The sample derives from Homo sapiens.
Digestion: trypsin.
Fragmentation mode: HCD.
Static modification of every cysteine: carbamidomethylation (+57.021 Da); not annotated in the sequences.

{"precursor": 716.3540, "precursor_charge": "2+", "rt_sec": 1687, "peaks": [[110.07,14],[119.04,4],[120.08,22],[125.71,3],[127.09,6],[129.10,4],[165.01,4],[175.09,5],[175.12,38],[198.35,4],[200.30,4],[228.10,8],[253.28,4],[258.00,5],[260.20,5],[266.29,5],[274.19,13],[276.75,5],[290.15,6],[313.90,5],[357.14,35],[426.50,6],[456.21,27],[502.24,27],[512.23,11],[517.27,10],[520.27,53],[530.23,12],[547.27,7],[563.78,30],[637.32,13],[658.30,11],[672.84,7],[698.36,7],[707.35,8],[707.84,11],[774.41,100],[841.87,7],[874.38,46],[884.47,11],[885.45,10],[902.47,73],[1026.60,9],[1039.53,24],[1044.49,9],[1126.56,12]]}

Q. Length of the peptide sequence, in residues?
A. Length: 13 residues.

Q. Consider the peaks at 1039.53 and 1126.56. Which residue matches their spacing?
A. They sit 87.03 apart, and that matches serine (S) (residue mass 87.03).

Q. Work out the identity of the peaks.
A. 175.12 (y(1)), 290.15 (y(2)), 517.27 (y(4)), 774.41 (y(7)), 902.47 (y(8)), 1039.53 (y(9)), 520.27 (y(9) 2+), 1126.56 (y(10)), 563.78 (y(10) 2+), 637.32 (y(11) 2+), 672.84 (y(12) 2+), 530.23 (b(5)), 658.30 (b(6)), 885.45 (y(8)-NH3), 512.23 (b(5)-H2O), 502.24 (a(5)), 707.35 (p-H2O 2+), 707.84 (p-NH3 2+), 110.07 (immonium H), 120.08 (immonium F)

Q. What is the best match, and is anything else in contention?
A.
1. SAFSHQGSIQVDR | 0.99

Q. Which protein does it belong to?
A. Cytochrome P450 4A22 (CYP4A22, Q5TCH4), residues 200 to 212.

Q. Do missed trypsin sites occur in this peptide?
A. Zero missed sites.